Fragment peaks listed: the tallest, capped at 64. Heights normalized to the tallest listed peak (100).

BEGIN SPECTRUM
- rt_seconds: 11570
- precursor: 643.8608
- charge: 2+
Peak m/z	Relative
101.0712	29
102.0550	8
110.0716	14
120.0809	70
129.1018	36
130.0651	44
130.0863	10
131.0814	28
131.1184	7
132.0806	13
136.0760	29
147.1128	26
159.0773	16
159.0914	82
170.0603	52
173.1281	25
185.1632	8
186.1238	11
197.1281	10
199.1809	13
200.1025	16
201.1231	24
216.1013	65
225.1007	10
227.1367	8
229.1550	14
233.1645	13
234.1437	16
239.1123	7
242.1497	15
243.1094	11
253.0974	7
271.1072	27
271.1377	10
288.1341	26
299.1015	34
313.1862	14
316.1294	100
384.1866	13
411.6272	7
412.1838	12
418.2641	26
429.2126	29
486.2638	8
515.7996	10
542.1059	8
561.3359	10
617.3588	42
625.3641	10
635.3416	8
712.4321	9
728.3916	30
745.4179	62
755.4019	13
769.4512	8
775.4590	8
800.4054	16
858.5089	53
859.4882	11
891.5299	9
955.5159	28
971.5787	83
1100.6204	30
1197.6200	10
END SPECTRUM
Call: WELLQAQALSK - 99%
Mods: none; Theoretical neutral mass: 1285.7030 Da; Matched intensity: 53%; Bond coverage: 8 of 10; From protein: Nesprin-1 (SYNE1, Q8NF91); Position in protein: 8421-8431; Measured neutral mass: 1285.707 Da; Order not fixed by the main ion series: A6-Q7, A8-L9
Ion assignments: 147.1128 y1, 234.1437 y2, 418.2641 y4, 617.3588 y6, 745.4179 y7, 858.5089 y8, 971.5787 y9, 1100.6204 y10, 316.1294 b2, 429.2126 b3, 129.1018 y1-H2O, 130.0863 y1-NH3, 728.3916 y7-NH3, 288.1341 a2, 635.3416 precursor-NH3++, 173.1281 internal-LS-CO, 200.1025 internal-QA, 201.1231 internal-LS, 242.1497 internal-LQ, 271.1377 internal-AQA, 313.1862 internal-LQA, 101.0712 immonium Q, 102.0550 immonium E, 159.0914 immonium W

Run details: Species sampled: Homo sapiens. Cleavage enzyme: trypsin. The method of fragmentation was HCD.